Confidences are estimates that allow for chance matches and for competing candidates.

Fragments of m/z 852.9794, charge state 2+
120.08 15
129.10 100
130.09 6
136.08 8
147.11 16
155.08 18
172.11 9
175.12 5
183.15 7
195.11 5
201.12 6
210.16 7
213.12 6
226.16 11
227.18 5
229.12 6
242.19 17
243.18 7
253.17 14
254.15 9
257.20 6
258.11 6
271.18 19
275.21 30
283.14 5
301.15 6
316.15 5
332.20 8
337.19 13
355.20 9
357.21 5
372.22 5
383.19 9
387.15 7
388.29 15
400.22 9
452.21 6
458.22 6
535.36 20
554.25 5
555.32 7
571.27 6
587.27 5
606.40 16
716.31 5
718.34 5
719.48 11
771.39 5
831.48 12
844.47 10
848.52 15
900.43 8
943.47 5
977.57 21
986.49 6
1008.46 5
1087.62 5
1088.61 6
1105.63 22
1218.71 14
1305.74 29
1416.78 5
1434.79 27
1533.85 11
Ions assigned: 147.11 [y1]; 275.21 [y2]; 388.29 [y3]; 535.36 [y4]; 606.40 [y5]; 719.48 [y6]; 848.52 [y7]; 977.57 [y8]; 1105.63 [y9]; 1218.71 [y10]; 1305.74 [y11]; 1434.79 [y12]; 1533.85 [y13]; 172.11 [b1]; 271.18 [b2]; 400.22 [b3]; 986.49 [b8]; 129.10 [y1-H2O]; 130.09 [y1-NH3]; 257.20 [y2-H2O]; 1087.62 [y9-H2O]; 1088.61 [y9-NH3]; 1416.78 [y12-H2O]; 253.17 [b2-H2O]; 254.15 [b2-NH3]; 383.19 [b3-NH3]; 243.18 [a2]; 372.22 [a3]; 844.47 [prec-NH3^2]; 201.12 [internal-SL]; 229.12 [internal-VE]; 242.19 [internal-LK]; 258.11 [internal-QE]; 316.15 [internal-VES]; 332.20 [internal-IAF]; 387.15 [internal-QEE]; 458.22 [internal-ESLQ]; 120.08 [imm. F]
Sequences that fit: {"[+43.0058]-KVESLQEEIAFLKK": "99%"}
Monoisotopic mass: 1703.9458 Da
Precursor error: -0.9 ppm
Backbone bonds with an ion: 13 of 13
Order taken from the database: none

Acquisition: The sample comes from Homo sapiens. Sample details: clinical group: histologically normal; time: fetal; material: heart; extract: basic reversed-phase peptide fractionation; method: basic reversed-phase fractionation, LTQ Orbitrap Elite; fraction: 04. Enzyme used for proteolysis: trypsin. Fragmented by HCD.